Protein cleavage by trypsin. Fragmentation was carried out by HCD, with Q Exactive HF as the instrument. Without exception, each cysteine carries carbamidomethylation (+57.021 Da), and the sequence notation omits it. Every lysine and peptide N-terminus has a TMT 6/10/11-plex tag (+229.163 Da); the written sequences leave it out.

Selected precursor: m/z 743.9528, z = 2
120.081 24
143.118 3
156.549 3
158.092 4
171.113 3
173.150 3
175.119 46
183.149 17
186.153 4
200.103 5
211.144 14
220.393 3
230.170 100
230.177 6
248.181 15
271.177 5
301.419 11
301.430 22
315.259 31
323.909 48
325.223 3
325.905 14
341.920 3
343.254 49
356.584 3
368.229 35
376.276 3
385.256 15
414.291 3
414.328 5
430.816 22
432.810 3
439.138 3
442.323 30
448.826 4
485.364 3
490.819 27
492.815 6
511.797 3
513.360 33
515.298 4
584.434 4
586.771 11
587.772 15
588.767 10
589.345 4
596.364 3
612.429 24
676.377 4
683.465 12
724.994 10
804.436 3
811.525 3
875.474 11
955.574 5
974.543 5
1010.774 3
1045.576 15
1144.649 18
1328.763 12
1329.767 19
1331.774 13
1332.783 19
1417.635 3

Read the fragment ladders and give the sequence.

Neutral precursor mass: 1485.891 Da, from m/z 743.9528 at charge 2+.

From a start of water plus a proton (19.018), the y ions read from the C-terminal end:
y1 175.119: +156.101 = R
y3 385.256: +210.137 = a gap that may be L/I + P (this step gives no order)
y5 589.345: +204.089 = a gap that may be F + G (this step gives no order)
y6 676.377: +87.032 = S
y7 804.436: +128.059 = Q
y8 875.474: +71.038 = A
y9 974.543: +99.069 = V
y10 1045.576: +71.033 = A
y11 1144.649: +99.073 = V
From: last y ion; to: whole peptide (MH+); difference: 342.25 = L/I with the terminal +229.16

b series, reading in from the N-terminus, initial value a proton (1.007):
b1 343.254: +342.247 = L/I with the terminal +229.16
b2 442.323: +99.069 = V
b3 513.360: +71.037 = A
b4 612.429: +99.069 = V
b5 683.465: +71.036 = A
b6 811.525: +128.060 = Q
b8 955.574: +144.049 = a gap that may be G + S (this step gives no order)

Joining the ladders at b 955.574 and y 589.345: 57.01 = G
Joining the ladders at b 955.574 and y 385.256: 147.08 = F

The steps fix LVAVAQSGF{210.137}R, where a mass stands for residues that they leave open. Leu and Ile weigh the same, so both are written L.

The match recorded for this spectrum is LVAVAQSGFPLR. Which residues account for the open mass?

210.137: PL, 210.137 by calculation
The peptide's calculated mass is 1485.887 Da.

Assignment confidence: 99%
Identified fragments: 175.119 is y1; 385.256 is y3; 589.345 is y5; 676.377 is y6; 804.436 is y7; 875.474 is y8; 974.543 is y9; 1045.576 is y10; 1144.649 is y11; 343.254 is b1; 442.323 is b2; 513.360 is b3; 612.429 is b4; 683.465 is b5; 811.525 is b6; 955.574 is b8; 158.092 is y1-NH3; 271.177 is y2-NH3; 368.229 is y3-NH3; 515.298 is y4-NH3; 315.259 is a1; 414.328 is a2; 485.364 is a3; 584.434 is a4; 143.118 is int VA-CO; 171.113 is int VA; 183.149 is int PL-CO; 200.103 is int AQ; 211.144 is int PL; 120.081 is imm F; 230.170 is intact tag